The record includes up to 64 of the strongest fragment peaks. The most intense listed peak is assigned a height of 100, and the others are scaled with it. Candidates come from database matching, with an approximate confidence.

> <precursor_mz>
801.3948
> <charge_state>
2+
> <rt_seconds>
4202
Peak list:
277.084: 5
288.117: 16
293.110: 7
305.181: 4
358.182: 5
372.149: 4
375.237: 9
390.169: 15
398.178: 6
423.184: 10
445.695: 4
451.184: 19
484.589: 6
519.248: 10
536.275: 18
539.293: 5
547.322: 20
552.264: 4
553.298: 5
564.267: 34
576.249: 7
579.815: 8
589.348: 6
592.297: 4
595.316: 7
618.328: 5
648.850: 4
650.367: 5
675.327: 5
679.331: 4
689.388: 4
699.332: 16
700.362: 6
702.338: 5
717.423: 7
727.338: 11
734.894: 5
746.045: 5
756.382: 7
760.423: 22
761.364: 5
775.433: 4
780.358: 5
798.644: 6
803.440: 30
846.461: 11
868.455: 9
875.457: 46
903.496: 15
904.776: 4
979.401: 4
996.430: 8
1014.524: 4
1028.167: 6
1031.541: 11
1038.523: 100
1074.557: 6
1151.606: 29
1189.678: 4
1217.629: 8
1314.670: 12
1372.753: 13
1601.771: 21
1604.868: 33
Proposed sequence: TGEYIYDATNVSLR
Confidence in the match: very strong
Other contenders: none close
Chemical formula: C70H108N18O25
Theoretical neutral mass: 1600.7733 Da
Intensity explained: 46%
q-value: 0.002
Protein: TonB-linked outer membrane protein, SusC/RagA family (SAMN05444388_10228, A0A1M5IBV6)
Location: 926-939
Specificity: one end was not made by the enzyme
Peak labels: 288.117 b3, 375.237 y3, 451.184 b4, 536.275 a5, 564.267 b5, 689.388 y6, 699.332 a6, 727.338 b6, 760.423 y7, 875.457 y8, 996.430 b9-H2O, 1038.523 y9, 1151.606 y10, 1314.670 y11

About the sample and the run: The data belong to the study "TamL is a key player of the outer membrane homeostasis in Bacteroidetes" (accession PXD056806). Sample: Flavobacterium johnsoniae. The sample: medium: CYE medium. enzyme=trypsin. MS used: timsTOF Pro.